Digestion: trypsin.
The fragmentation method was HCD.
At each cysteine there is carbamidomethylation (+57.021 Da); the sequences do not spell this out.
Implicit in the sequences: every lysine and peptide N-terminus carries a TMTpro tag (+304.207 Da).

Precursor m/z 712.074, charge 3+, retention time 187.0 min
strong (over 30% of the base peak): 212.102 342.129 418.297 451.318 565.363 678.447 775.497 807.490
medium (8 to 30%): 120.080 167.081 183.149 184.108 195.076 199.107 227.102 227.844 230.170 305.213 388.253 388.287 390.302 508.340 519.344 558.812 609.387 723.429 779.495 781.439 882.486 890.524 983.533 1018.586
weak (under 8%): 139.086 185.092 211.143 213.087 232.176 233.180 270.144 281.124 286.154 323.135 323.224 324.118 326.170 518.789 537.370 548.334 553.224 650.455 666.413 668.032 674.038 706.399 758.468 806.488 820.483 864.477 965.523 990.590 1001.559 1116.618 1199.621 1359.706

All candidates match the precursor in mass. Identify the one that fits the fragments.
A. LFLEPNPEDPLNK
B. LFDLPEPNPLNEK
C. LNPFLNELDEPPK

A
Looking at matched b and y ions, we get 12 for A, 7 for B and 2 for C.

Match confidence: almost certain, 99%
Annotated peaks: 120.08 (Imm-F), 183.15 (int PL-CO), 184.11 (int PN-CO), 185.09 (int DP-CO), 199.11 (int EP-CO), 211.14 (int PL), 212.10 (int PN), 213.09 (int DP), 227.10 (int EP), 305.21 (cleaved tag), 324.12 (int PED-H2O), 326.17 (int DPL), 342.13 (int PED), 388.25 (y4++), 390.30 (a1+), 418.30 (b1+), 451.32 (y1+), 537.37 (a2+), 548.33 (y2-NH3+), 553.22 (int PNPED), 558.81 (y7++), 565.36 (b2+), 650.46 (a3+), 678.45 (b3+), 706.40 (prec-NH3+++), 758.47 (y4-NH3+), 775.50 (y4+), 779.50 (a4+), 807.49 (b4+), 890.52 (y5+), 990.59 (a6+), 1001.56 (b6-NH3+), 1018.59 (b6+), 1116.62 (y7+), 1359.71 (b9+)